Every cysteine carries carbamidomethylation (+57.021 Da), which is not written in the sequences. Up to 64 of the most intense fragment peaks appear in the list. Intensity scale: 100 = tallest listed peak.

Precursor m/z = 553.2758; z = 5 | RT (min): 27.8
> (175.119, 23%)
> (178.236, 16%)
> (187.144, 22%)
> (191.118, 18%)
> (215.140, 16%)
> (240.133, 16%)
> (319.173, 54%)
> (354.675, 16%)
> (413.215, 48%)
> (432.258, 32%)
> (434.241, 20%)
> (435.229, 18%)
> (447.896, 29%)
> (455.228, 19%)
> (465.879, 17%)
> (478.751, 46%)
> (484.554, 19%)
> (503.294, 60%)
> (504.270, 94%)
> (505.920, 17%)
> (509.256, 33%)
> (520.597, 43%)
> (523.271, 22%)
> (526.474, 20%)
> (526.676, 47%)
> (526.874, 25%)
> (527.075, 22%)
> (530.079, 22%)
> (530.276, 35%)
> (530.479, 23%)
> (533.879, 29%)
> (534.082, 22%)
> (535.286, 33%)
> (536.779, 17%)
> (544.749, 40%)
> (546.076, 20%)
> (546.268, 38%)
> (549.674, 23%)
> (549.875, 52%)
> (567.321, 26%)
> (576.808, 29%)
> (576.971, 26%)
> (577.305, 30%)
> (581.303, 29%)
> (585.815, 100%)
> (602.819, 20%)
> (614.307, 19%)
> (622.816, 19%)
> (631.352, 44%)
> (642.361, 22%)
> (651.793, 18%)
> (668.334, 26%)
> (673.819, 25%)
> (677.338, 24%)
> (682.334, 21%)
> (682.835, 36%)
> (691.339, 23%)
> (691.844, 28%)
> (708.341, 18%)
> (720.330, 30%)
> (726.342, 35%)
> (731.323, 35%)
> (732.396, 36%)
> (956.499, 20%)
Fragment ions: 175.119 y1, 319.173 y3, 432.258 y4, 503.294 y5, 631.352 y6, 732.396 y7, 435.229 y8^2+, 956.499 y9, 478.751 y9^2+, 535.286 y10^2+, 585.815 y11^2+, 642.361 y12^2+, 576.971 y16^3+, 576.808 y11-H2O^2+, 577.305 y11-NH3^2+, 240.133 b2-H2O, 726.342 b6-H3PO4, 622.816 b11-H3PO4^2+, 691.339 b12-H3PO4^2+, 731.323 b12-H2O^2+, 549.674 precursor-H2O^5+, 549.875 precursor-NH3^5+, 187.144 int IT-CO, 215.140 int IT, 691.844 b12-H3PO4^2+ iso1
Candidates, best first:
* EKDRQS(ph)PLHGNHITISHTQAIGSR (99%)
Share of listed intensity explained: 44%; Backbone bonds with an ion: 12 of 23; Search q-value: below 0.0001; Protein: Glucocorticoid-induced transcript 1 protein (Glcci1, Q8K3I9); Residues: 243-266; Taxon: Mus musculus; Stretches of unproven order: E1-L8, H9-H12, G22-S23

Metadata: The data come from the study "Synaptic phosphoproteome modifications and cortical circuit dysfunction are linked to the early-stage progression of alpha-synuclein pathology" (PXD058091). This one is from Mus musculus. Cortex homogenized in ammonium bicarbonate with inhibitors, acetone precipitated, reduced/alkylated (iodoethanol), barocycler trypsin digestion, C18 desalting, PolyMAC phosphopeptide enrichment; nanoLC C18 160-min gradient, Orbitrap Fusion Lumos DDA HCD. Recorded for this sample: strain: C57; material: sensorimotor cortex homogenate; treatment: alpha-synuclein preformed fibrils; time: 3 months post-injection; extract: phosphopeptide enrichment (PolyMAC). Protein cleavage by trypsin. Spectra were recorded on Orbitrap Fusion Lumos using HCD fragmentation.